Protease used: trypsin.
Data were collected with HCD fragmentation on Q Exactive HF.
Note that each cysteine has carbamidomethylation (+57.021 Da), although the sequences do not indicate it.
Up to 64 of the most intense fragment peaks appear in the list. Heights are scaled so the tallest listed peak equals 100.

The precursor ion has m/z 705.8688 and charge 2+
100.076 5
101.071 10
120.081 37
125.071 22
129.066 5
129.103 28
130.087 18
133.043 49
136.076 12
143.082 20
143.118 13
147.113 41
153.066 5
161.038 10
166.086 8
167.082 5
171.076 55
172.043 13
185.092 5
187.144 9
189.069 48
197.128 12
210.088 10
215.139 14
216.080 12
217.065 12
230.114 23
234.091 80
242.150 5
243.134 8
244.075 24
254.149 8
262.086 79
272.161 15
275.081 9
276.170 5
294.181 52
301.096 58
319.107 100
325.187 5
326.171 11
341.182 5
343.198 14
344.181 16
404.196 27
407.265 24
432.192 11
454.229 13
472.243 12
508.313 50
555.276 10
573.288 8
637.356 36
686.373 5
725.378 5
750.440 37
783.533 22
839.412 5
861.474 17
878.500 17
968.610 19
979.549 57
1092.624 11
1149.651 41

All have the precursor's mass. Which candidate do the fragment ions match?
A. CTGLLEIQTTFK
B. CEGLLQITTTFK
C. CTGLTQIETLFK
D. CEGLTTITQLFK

Answer: C
Matches (b and y ions) = 8 for A, 2 for B, 13 for C and 3 for D.

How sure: very strong
Peaks accounted for: b(3) 319.107, a(2) 234.091, b(2) 262.086, b(3)-H2O 301.096, y(8) 979.549, y(2) 294.181, y(4) 508.313, a(1) 133.043, y(10) 1149.651, y(1) 147.113, y(6) 750.440, F immonium 120.081, y(5) 637.356, y(1)-H2O 129.103, a(4) 404.196, b(2)-H2O 244.075, y(3) 407.265, int. TQ 230.114, y(1)-NH3 130.087, y(7)-NH3 861.474, y(7) 878.500, int. IET 344.181, int. TGL 272.161, int. LTQ 343.198, int. LT 215.139, int. TQIE 472.243, int. LT-H2O 197.128, y(9) 1092.624, b(4) 432.192, int. IET-H2O 326.171, Q immonium 101.071, int. LT-CO 187.144, int. IE 243.134, int. TGL-H2O 254.149, int. QI 242.150, int. LTQ-H2O 325.187, y(2)-H2O 276.170